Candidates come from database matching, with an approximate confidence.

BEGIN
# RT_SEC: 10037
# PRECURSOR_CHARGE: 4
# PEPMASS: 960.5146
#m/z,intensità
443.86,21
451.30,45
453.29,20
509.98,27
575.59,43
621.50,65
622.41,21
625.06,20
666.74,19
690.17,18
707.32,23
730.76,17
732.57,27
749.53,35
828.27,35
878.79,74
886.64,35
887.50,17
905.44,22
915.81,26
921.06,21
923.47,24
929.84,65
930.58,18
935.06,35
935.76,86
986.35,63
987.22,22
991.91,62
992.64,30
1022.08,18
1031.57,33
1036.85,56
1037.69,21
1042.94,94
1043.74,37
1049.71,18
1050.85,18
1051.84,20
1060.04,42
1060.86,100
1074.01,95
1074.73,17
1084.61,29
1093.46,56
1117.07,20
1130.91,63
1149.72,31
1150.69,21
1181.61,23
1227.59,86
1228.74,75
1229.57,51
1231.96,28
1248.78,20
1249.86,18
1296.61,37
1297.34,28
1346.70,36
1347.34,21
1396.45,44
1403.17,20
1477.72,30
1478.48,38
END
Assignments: y1 451.30; y3 621.50; y4 749.53; y5 886.64; y5++ 443.86; y6 1049.71; y9++ 690.17; y11++ 828.27; y12++ 878.79; y14++ 991.91; y15++ 1060.04; y15+++ 707.32; y16++ 1117.07; y17++ 1181.61; y19++ 1296.61; b6 923.47; b8 1149.72; b9 1248.78; b9++ 625.06; b14++ 929.84; b15++ 986.35; b16++ 1042.94; b17++ 1093.46; b23++ 1477.72; y4-NH3 732.57; b6-H2O 905.44; y5 isotope 887.50; b8 isotope 1150.69; b9 isotope 1249.86
Proposed peptides:
* (+304.21)-ANC(+57.02)DASLIVTEELHLITFETEVYHQGLK(+304.21)	99%
Molecular formula: C159[13C]14H274N38[15N]4O53S
Calculated monoisotopic mass: 3838.0108 Da
Precursor mass error: +4.8 ppm
Matched intensity: 45%
Cleavages seen: 16 of 27
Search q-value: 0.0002
Precursor neutral mass: 3838.029 Da
Order not shown by the fragments: A1-S6, T10-E11, F18-E19, T20-V22, G26-L27

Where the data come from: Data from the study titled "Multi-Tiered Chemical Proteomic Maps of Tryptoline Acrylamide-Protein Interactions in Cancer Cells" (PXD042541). The sample derives from Homo sapiens. Recorded for this sample: strain: Ramos; material: cells. Protein cleavage by trypsin. The data were collected using CID fragmentation. Fragment tolerance: 0.5 m/z.